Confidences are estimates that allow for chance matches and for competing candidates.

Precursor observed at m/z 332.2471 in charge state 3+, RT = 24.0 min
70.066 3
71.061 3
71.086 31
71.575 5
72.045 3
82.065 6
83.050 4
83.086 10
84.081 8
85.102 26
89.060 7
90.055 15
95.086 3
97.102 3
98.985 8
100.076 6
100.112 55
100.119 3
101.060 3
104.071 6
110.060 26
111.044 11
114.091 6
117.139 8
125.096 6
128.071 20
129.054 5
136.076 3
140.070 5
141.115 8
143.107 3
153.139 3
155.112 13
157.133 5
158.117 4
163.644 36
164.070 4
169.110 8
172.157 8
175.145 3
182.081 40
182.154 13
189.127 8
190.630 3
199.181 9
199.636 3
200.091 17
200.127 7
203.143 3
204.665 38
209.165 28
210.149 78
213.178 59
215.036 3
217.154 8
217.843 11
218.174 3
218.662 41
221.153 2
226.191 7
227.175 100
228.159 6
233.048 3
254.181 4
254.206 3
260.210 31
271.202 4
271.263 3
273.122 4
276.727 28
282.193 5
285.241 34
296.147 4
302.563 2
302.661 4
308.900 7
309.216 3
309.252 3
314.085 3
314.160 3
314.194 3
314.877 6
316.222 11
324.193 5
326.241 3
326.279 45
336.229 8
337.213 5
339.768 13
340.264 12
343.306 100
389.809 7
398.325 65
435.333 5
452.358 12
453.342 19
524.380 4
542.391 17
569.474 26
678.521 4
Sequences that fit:
#1 LLLLLLLLA - 30%
#2 ILLLLLIIA - 25%
#3 ILILLLLLA - 20%
#4 ILLLIILLA - 20%
The sequence fits with Ile and with Leu.
Neutral mass: 993.719 Da
Assigned peaks for the first candidate: 72.045 -> y1-18, 90.055 -> y1, 199.181 -> a2, 209.165 -> b2-18, 227.175 -> b2, 316.222 -> y3, 326.241 -> p-18^3, 340.264 -> b3, 435.333 -> b4-18, 453.342 -> b4, 542.391 -> y5

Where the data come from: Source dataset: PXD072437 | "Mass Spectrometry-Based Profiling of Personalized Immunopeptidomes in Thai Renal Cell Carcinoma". Source species: Homo sapiens. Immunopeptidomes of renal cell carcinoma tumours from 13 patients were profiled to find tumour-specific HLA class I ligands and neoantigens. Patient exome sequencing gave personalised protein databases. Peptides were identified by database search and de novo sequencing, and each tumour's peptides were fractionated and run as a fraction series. Experimental condition: material: kidney tumour tissue; clinical group: renal cell carcinoma; extract: HLA class I immunopeptides (W6/32 immunoprecipitation); fraction: 3. The samples were not digested with a protease. Spectra from Q Exactive HF.